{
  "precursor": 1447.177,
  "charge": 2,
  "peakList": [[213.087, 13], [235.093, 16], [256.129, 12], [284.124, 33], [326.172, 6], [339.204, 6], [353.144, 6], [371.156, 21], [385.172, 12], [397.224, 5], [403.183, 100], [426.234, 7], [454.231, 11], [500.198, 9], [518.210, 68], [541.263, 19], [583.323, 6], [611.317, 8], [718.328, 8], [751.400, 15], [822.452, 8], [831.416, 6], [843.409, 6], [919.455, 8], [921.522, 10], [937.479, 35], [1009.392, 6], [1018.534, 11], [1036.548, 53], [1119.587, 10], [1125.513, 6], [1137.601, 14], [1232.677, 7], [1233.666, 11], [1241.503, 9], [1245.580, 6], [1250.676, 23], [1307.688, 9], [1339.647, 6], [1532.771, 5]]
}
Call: DPLQSPLWVTLGSSS(ph)PTESLTVDPASE
Confidence in the match: 0.65
Lower-ranked matches: DPLQSPLWVTLGSS(ph)SPTESLTVDPASE (prob. 0.20); DPLQSPLWVTLGS(ph)SSPTESLTVDPASE (prob. 0.10)
The peaks do not settle the modification site.
Observed mass: 2892.339 Da
Peak assignments, assuming the first:
mz,ion
235.093,y2
403.183,y4
518.210,y5
718.328,y7
831.416,y8
1245.580,y12
213.087,b2
326.172,b3
454.231,b4
541.263,b5
751.400,b7
937.479,b8
1036.548,b9
1137.601,b10
1250.676,b11
385.172,y4-H2O
500.198,y5-H2O
1018.534,b9-H2O
1119.587,b10-H2O
1232.677,b11-H2O
426.234,a4
256.129,internal PAS
284.124,internal DPA
339.204,internal PLQ
371.156,internal DPAS
397.224,internal PLW

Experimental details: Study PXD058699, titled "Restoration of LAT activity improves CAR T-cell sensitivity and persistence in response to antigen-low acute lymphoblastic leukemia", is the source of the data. The sample was obtained from Homo sapiens. Digest: trypsin. Which instrument? Q Exactive HF-X. These are deconvoluted peaks, so an ion of higher charge, the precursor included, can appear at its 1+ m/z.